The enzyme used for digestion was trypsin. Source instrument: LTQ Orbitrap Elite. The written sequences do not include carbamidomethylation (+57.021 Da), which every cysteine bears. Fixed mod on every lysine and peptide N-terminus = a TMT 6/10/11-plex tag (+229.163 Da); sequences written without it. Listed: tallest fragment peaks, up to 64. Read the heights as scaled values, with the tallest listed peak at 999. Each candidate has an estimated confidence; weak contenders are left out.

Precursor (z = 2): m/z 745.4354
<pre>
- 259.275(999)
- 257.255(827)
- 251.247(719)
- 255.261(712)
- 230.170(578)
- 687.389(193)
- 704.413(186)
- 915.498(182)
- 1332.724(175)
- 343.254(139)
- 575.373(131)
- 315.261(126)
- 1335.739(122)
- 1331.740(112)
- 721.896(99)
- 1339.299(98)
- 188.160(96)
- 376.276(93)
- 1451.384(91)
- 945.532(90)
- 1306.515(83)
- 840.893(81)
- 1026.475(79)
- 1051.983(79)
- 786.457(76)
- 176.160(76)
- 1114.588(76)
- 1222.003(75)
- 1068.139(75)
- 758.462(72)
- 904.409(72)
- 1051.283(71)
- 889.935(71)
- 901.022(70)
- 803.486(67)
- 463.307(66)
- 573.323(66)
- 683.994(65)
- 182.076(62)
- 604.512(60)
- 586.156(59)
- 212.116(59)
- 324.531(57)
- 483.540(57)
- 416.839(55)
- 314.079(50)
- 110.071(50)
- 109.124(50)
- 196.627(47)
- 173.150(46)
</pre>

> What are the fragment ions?
intact tag	230.17
b4	687.39
y4	704.41
b6	915.50
b1	343.25
y3	575.37
a1	315.26
y1	376.28
b5	786.46
b8	1114.59
a5	758.46
y5	803.49

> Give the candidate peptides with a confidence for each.
LQESVEAQK (near certain)

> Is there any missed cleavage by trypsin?
No, none.